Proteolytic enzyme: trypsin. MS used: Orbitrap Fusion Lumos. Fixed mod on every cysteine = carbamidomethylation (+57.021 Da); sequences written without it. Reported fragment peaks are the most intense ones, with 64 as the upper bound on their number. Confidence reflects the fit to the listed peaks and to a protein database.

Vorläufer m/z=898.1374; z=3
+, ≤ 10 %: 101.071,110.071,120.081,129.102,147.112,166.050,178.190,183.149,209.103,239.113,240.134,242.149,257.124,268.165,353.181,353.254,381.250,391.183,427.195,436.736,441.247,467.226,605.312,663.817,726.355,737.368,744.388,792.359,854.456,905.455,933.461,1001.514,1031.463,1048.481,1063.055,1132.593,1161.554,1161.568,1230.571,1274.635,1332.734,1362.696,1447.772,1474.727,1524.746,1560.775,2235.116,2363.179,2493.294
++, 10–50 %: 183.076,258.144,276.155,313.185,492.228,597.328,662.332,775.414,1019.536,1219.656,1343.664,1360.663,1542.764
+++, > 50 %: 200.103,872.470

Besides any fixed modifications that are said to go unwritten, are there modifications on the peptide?
No modification to report.

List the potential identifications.
AQIQQSTHTHLDISLFPLGLTDEK, probability 99%

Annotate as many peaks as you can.
- 101.071: imm Q
- 110.071: imm H
- 120.081: imm F
- 129.102: y1-H2O
- 147.112: y1
- 183.076: b2-NH3
- 200.103: b2
- 239.113: int. TH
- 242.149: int. QI
- 257.124: int. QQ
- 258.144: y2-H2O
- 268.165: int. PLG
- 276.155: y2
- 313.185: b3
- 381.250: int. PLGL
- 391.183: y3
- 427.195: int. STHT
- 436.736: y8(2+)
- 441.247: b4
- 467.226: int. THLD
- 492.228: y4
- 605.312: y5
- 662.332: y6
- 737.368: b13(2+)
- 775.414: y7
- 854.456: y8-H2O
- 872.470: y8
- 1001.514: y9-H2O
- 1019.536: y9
- 1219.656: y11
- 1332.734: y12
- 1360.663: b12
- 1447.772: y13
- 1542.764: b14-H2O
- 1560.775: b14
- 2235.116: y20-NH3
- 2363.179: y21-NH3
- 2493.294: y22

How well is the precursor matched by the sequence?
The calculated value is m/z 898.1362, and the resulting error is +1.3 ppm.

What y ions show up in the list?
y1, y2, y3, y4, y5, y6, y7, y8, y9, y11, y12, y13 and y22.

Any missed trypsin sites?
It has none.

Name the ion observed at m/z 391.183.
The identity of the m/z 391.183 peak is y3: the last 3 residues (DEK), charge 1+.